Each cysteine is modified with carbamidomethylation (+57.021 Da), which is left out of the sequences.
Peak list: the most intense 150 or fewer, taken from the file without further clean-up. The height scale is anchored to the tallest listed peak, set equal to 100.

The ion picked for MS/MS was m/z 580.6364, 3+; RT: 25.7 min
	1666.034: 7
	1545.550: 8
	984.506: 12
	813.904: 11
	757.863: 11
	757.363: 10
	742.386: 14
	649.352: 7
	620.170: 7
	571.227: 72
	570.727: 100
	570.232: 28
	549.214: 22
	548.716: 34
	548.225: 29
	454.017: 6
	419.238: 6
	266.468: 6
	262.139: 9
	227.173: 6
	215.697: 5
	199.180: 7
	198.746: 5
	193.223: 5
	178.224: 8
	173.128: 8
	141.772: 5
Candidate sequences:
1) ILDDNGKELPQGEVGR [90%]
Precursor error: +1.4 ppm
Intensity explained: 16%
Backbone bonds with an ion: 4 of 15
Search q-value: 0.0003
Measured neutral mass: 1738.887 Da
Fragment ions: 742.386: y7; 984.506: y9; 813.904: y15²⁺; 757.863: y14²⁺ iso1; 757.363: y14²⁺; 199.180: a2; 227.173: b2

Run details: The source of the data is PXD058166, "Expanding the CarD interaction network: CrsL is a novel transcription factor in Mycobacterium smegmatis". The sample was taken from Mycolicibacterium smegmatis. Sample details: material: cells; genotype: ApeB-FLAG; treatment: anhydrotetracycline induction; dose: 10 ng/mL anhydrotetracycline; time: exponential phase (6 h); medium: Middlebrook 7H9 with 0.2% glycerol and 0.05% Tween 80; extract: anti-FLAG immunoprecipitation eluate. Protein cleavage by trypsin. Tandem mass spectra were obtained on Orbitrap Fusion Lumos by means of HCD fragmentation.